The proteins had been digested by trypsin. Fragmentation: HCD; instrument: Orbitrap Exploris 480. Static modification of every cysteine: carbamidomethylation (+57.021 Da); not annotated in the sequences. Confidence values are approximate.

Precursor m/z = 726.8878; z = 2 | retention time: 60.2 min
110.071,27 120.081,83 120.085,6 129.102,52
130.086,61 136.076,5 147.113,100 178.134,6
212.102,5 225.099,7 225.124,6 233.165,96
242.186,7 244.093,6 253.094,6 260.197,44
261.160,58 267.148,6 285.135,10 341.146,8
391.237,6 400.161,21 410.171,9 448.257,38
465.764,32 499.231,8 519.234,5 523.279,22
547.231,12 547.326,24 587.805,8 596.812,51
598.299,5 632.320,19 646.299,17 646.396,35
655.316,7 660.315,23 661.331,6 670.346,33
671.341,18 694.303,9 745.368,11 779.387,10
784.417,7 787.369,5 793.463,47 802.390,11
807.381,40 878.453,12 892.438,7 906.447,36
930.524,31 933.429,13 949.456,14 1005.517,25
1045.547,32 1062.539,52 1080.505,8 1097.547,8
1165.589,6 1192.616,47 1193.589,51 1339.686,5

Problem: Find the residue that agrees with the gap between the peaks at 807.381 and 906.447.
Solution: Measured gap 99.066 versus residue mass 99.068: a match to valine (V).

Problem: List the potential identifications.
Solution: LFFDHFVVGMIK (prob. 0.99)

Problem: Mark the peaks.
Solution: [(147.113, "y1"), (233.165, "a2"), (120.081, "F immonium"), (130.086, "y1-NH3"), (261.160, "b2"), (129.102, "y1-H2O"), (1062.539, "b9"), (1193.589, "b10"), (596.812, "y10(2+)"), (1192.616, "y10"), (793.463, "y7"), (260.197, "y2"), (807.381, "b6"), (448.257, "y4"), (906.447, "b7"), (646.396, "y6"), (670.346, "y11(2+)"), (1045.547, "y9"), (465.764, "y8(2+)"), (930.524, "y8"), (110.071, "H immonium"), (1005.517, "b8"), (547.326, "y5"), (660.315, "b5"), (523.279, "y9(2+)"), (400.161, "int(FDH)"), (632.320, "a5"), (878.453, "a7"), (547.231, "int(FFDH)"), (779.387, "a6"), (285.135, "int(HF)"), (410.171, "int(FFD)"), (499.231, "int(DHFV)"), (587.805, "y10-H2O(2+)"), (242.186, "y2-H2O"), (225.099, "int(DH-CO)"), (253.094, "int(DH)"), (1165.589, "a10"), (391.237, "y3"), (1339.686, "y11")]

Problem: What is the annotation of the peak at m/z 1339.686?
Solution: m/z: 1339.686 | Ion: y11 | Description: the last 11 residues (FFDHFVVGMIK), charge 1+

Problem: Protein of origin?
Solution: Peroxidase (DARMORV10_C06P45730.1, A0A816QWH5, Brassica napus), residues 309 to 320; the same sequence is also encoded elsewhere (other genes: 2).

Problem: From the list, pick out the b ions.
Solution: b2, b5, b6, b7, b8, b9 and b10.